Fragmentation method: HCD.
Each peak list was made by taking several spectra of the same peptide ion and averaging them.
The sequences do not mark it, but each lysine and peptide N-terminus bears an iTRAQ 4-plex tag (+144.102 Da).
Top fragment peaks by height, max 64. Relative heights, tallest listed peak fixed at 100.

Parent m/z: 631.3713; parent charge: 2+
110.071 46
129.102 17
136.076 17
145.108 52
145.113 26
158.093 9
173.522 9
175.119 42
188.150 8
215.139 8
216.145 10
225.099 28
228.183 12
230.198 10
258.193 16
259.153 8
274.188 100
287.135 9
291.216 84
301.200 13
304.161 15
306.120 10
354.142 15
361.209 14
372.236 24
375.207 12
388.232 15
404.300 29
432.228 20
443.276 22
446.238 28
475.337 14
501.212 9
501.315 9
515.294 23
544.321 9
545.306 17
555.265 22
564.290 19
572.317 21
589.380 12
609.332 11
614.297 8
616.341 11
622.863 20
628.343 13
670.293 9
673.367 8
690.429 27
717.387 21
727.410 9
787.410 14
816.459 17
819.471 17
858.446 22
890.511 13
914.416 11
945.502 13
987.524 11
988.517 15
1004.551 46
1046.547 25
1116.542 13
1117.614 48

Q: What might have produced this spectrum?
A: INAETNAIK, 0.99

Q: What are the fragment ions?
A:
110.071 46 none
129.102 17 none
136.076 17 none
145.108 52 tag ion
145.113 26 none
158.093 9 none
173.522 9 none
175.119 42 none
188.150 8 none
215.139 8 none
216.145 10 none
225.099 28 none
228.183 12 none
230.198 10 a1
258.193 16 b1
259.153 8 none
274.188 100 y1-NH3
287.135 9 internal TNA
291.216 84 y1
301.200 13 none
304.161 15 none
306.120 10 none
354.142 15 none
361.209 14 none
372.236 24 b2
375.207 12 none
388.232 15 none
404.300 29 y2
432.228 20 none
443.276 22 b3
446.238 28 none
475.337 14 y3
501.212 9 none
501.315 9 none
515.294 23 none
544.321 9 a4
545.306 17 none
555.265 22 none
564.290 19 none
572.317 21 b4
589.380 12 y4
609.332 11 none
614.297 8 none
616.341 11 none
622.863 20 p-NH3++
628.343 13 none
670.293 9 none
673.367 8 b5
690.429 27 y5
717.387 21 none
727.410 9 none
787.410 14 b6
816.459 17 none
819.471 17 y6
858.446 22 b7
890.511 13 y7
914.416 11 none
945.502 13 none
987.524 11 y8-NH3
988.517 15 none
1004.551 46 y8
1046.547 25 none
1116.542 13 none
1117.614 48 none

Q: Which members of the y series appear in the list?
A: y1, y2, y3, y4, y5, y6, y7 and y8.

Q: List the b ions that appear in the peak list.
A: b1, b2, b3, b4, b5, b6 and b7.